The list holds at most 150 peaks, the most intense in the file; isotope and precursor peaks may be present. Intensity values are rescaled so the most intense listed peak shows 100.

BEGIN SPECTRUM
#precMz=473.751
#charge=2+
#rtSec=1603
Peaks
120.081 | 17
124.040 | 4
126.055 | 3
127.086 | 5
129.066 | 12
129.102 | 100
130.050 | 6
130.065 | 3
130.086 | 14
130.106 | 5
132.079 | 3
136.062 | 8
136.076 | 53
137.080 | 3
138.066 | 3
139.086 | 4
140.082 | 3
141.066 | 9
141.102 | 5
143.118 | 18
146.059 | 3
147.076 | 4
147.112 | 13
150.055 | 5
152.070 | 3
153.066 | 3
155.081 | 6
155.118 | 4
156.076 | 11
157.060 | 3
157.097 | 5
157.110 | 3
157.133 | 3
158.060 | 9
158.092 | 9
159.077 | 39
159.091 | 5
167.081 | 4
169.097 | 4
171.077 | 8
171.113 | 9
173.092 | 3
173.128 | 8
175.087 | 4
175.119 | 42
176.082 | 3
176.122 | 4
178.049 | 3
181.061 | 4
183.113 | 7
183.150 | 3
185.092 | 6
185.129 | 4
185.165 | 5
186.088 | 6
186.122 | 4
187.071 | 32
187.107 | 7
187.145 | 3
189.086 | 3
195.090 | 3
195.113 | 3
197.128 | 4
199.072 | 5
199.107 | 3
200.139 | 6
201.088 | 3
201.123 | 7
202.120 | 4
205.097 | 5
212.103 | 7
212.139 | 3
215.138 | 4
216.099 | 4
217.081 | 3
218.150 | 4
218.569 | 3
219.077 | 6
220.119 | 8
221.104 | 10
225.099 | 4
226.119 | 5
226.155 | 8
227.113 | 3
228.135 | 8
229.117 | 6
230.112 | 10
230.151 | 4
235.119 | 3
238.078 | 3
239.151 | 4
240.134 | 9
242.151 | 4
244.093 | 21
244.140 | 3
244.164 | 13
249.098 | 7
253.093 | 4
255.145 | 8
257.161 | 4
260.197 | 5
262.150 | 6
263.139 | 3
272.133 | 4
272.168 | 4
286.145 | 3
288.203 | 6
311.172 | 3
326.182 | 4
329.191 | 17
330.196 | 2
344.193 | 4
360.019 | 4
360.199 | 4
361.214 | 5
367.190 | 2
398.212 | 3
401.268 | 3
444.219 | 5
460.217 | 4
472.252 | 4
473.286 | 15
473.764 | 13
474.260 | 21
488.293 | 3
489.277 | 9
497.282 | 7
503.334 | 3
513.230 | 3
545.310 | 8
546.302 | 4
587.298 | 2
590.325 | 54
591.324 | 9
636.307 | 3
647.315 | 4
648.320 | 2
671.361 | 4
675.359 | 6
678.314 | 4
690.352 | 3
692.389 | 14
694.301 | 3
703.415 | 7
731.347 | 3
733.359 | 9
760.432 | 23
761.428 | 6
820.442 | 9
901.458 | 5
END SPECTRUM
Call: DAGITQVSR, almost certain, 99%
Modified residues: none; Formula: C38H67N13O15; Theoretical neutral mass: 945.4880 Da; Explained intensity: 24%; Backbone bonds with an ion: 6 of 8; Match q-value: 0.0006; Precursor neutral mass: 945.487 Da; Stretches of unproven order: D1-A2, Q6-V7
Explained peaks: y1 (175.12), y2 (262.15), y4 (489.28), y5 (590.33), y6 (703.42), y7 (760.43), b2 (187.07), b3 (244.09), y1-H2O (157.11), y1-NH3 (158.09), y2-H2O (244.14), y3-NH3 (344.19), a2 (159.08), a3 (216.10), int AGI (242.15), y1 isotope (176.12), y5 isotope (591.32), y7 isotope (761.43)

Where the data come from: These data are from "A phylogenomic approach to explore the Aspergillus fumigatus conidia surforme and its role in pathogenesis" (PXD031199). The sample: material: conidial surface peptides (trypsin shaving); medium: potato dextrose agar. The proteins underwent trypsin digestion. Acquired on Q Exactive HF.